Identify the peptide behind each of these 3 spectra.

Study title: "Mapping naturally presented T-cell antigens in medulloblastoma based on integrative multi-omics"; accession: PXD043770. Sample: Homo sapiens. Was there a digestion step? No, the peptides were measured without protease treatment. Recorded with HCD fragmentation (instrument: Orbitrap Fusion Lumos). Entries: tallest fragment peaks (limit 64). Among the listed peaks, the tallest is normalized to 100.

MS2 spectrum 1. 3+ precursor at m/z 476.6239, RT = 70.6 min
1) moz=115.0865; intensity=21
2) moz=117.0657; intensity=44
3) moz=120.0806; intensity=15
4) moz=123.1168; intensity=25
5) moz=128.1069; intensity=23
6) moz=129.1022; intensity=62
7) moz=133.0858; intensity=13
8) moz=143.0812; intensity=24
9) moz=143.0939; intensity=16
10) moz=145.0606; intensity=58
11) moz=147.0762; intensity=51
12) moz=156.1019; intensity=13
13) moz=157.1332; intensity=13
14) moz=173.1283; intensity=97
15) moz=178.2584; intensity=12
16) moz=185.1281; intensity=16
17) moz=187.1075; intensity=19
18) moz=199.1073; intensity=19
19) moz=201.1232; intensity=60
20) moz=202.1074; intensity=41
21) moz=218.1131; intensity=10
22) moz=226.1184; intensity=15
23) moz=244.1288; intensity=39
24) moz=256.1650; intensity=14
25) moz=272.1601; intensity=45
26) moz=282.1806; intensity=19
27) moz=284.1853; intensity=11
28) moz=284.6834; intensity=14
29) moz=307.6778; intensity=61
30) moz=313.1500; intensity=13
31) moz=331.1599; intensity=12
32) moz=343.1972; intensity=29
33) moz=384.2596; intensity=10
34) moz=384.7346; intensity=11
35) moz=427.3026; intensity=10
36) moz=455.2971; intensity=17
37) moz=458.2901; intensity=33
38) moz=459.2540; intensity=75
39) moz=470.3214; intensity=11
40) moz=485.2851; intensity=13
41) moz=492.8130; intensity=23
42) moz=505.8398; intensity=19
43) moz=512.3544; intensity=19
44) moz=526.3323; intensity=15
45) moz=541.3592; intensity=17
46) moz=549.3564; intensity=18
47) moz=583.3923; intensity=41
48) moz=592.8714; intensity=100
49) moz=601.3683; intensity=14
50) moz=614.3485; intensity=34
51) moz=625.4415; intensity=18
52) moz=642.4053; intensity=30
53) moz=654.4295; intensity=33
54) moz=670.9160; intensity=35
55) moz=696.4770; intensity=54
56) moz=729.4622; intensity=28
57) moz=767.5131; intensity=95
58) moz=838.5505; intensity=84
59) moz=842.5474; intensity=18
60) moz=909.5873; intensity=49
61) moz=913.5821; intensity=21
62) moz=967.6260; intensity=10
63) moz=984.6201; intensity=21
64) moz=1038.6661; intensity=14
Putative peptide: SGVSLAALKKALAAAG
Conf.: 99%
Annotated peaks: a2 117.0657, b2 145.0606, y2 147.0762, y3 218.1131, b3-H2O 226.1184, b3 244.1288, int(LAA) 256.1650, int(SLA) 272.1601, b4-H2O 313.1500, b4 331.1599, int(SLAA) 343.1972, int(AALK) 384.2596, y11++ 492.8130, y12++ 549.3564, y13++ 592.8714, y7 601.3683, y14++ 642.4053, y15++ 670.9160, y8 729.4622, y9 842.5474, y10 913.5821, y11 984.6201

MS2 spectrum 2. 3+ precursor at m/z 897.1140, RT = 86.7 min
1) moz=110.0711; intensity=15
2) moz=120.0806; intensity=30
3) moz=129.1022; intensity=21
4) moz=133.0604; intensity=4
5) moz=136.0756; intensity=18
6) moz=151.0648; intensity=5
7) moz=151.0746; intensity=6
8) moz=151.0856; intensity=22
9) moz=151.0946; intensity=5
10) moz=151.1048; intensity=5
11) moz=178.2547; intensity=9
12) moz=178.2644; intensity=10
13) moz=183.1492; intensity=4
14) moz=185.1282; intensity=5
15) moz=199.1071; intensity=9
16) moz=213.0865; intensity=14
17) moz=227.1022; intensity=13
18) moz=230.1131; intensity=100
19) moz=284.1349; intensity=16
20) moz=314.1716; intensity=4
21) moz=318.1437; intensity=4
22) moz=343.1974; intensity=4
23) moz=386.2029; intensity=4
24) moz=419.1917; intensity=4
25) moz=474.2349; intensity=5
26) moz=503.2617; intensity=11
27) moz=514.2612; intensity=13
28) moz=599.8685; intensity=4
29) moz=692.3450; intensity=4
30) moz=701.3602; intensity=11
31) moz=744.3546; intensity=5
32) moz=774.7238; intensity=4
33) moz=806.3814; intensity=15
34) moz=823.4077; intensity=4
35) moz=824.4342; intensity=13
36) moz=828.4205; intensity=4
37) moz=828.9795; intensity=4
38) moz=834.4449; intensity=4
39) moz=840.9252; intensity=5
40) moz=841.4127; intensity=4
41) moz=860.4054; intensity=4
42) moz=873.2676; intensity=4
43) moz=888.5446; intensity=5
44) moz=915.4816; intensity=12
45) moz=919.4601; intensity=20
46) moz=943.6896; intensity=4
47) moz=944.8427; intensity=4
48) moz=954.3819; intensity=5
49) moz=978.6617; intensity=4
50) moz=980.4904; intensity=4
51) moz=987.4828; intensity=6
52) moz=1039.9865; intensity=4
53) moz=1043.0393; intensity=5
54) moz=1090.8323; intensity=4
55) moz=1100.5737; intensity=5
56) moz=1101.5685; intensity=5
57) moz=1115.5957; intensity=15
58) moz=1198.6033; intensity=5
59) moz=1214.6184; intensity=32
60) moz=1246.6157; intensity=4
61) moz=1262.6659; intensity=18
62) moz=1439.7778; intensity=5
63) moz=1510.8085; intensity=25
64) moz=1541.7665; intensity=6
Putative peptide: [+42.0106]-SKQQPTQFINPETPGYVGFANLPN
Conf.: 90%
Annotated peaks: imm F 120.0806, y1 133.0604, imm Y 136.0756, y2-NH3 213.0865, y2 230.1131, int(PGY) 318.1437, y3 343.1974, b3 386.2029, int(TPGY) 419.1917, int(PTQF) 474.2349, int(QFIN) 503.2617, b4 514.2612, int(PTQFIN) 701.3602, b8 987.4828, b9 1100.5737, b9 isotope 1101.5685, b10 1214.6184, b13 1541.7665

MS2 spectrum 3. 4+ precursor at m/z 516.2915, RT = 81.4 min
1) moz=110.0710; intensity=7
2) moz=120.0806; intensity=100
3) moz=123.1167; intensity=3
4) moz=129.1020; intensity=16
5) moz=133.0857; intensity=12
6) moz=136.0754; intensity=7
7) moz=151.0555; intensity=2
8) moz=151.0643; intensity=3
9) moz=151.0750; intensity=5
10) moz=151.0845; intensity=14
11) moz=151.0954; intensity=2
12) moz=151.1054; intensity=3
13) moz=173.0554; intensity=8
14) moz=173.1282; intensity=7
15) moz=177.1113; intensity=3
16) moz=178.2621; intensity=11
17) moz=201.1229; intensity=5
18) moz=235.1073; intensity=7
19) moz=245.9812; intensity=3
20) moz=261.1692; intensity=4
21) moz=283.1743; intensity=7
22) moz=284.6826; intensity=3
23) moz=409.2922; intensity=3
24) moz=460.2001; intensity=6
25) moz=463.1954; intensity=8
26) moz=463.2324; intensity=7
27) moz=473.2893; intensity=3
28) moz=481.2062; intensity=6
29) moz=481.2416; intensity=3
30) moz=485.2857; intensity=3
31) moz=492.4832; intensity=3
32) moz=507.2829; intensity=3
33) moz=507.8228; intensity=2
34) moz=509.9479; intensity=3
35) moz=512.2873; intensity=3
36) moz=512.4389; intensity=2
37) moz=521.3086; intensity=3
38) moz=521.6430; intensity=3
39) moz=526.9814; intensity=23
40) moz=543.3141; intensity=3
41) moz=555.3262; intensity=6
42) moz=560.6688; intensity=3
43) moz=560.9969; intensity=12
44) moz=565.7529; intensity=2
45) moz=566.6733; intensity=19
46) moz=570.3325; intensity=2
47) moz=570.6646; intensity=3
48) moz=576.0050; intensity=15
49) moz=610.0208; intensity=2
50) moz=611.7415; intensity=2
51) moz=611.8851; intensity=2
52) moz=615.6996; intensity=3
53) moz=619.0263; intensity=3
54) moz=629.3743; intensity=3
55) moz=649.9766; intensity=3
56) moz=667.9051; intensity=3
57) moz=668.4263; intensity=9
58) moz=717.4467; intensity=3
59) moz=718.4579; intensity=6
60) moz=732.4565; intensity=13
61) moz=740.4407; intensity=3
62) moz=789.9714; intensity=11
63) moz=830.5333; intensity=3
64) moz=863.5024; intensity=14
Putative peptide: GSTRIPKIQKLLQDFFNG
Conf.: 85%
Annotated peaks: imm F 120.0806, y2-NH3 173.0554, b14+++ 526.9814, b15+++ 576.0050, b11++ 611.8851, b12++ 668.4263, b13++ 732.4565, b7 740.4407, b14++ 789.9714, b15++ 863.5024